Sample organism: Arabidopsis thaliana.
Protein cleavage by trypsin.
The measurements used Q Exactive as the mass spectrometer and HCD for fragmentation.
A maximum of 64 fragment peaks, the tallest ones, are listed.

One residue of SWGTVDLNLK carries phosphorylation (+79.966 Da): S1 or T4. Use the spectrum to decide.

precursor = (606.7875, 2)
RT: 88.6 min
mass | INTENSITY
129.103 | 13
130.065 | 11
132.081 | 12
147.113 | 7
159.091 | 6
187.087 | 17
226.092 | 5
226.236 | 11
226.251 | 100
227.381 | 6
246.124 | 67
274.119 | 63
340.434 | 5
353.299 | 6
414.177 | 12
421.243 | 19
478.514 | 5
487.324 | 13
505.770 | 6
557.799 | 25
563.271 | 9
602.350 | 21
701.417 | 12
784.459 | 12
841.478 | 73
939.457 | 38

The modification is assigned to T4: SWGT(ph)VDLNLK. Agreement with b(2) at 274.119, y(9)^2 at 563.271 and y(8) at 939.457 is found for T4 but not for S1.

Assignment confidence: near certain
Assigned peaks: 147.113 is y(1); 487.324 is y(4); 602.350 is y(5); 701.417 is y(6); 939.457 is y(8); 563.271 is y(9)^2; 274.119 is b(2); 129.103 is y(1)-18; 784.459 is y(7)-98; 841.478 is y(8)-98; 421.243 is y(8)-98^2; 414.177 is b(4)-98; 246.124 is a(2); 557.799 is prec-98^2; 159.091 is imm(W)